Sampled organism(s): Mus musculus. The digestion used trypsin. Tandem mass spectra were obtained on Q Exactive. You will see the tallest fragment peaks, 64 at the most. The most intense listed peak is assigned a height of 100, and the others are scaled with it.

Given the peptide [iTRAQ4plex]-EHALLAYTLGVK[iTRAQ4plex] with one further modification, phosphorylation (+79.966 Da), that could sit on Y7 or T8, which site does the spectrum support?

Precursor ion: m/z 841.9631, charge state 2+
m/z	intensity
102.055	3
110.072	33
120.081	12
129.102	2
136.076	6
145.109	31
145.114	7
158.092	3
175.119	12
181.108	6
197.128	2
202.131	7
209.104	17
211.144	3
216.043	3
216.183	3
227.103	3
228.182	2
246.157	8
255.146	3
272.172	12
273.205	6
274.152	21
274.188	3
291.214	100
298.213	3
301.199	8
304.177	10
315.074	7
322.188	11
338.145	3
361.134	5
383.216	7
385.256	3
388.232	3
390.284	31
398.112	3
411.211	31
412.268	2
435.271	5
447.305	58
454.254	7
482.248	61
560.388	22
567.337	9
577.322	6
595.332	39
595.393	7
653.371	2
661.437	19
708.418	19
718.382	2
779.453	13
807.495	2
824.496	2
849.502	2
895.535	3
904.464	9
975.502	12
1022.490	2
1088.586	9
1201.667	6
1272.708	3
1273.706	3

For y5 at 661.437 and b7 at 1022.490, Y7 gives a match and placement on T8 gives none. The modification is assigned to Y7: [iTRAQ4plex]-EHALLAY[Phospho]TLGVK[iTRAQ4plex].

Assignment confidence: almost certain
Ions assigned: 291.214 = y1, 390.284 = y2, 447.305 = y3, 560.388 = y4, 661.437 = y5, 904.464 = y6, 975.502 = y7, 1088.586 = y8, 1201.667 = y9, 1272.708 = y10, 274.152 = b1, 411.211 = b2, 482.248 = b3, 595.332 = b4, 708.418 = b5, 779.453 = b6, 1022.490 = b7, 273.205 = y1-H2O, 274.188 = y1-NH3, 577.322 = b4-H2O, 246.157 = a1, 383.216 = a2, 454.254 = a3, 567.337 = a4, 181.108 = int(HA-CO), 209.104 = int(HA), 298.213 = int(ALL), 315.074 = int(AY[Phospho]), 322.188 = int(HAL), 435.271 = int(HALL), 102.055 = Imm-E, 110.072 = Imm-H, 136.076 = Imm-Y, 216.043 = Imm-Y(ph), 145.109 = cleaved tag, 1273.706 = y10 isotope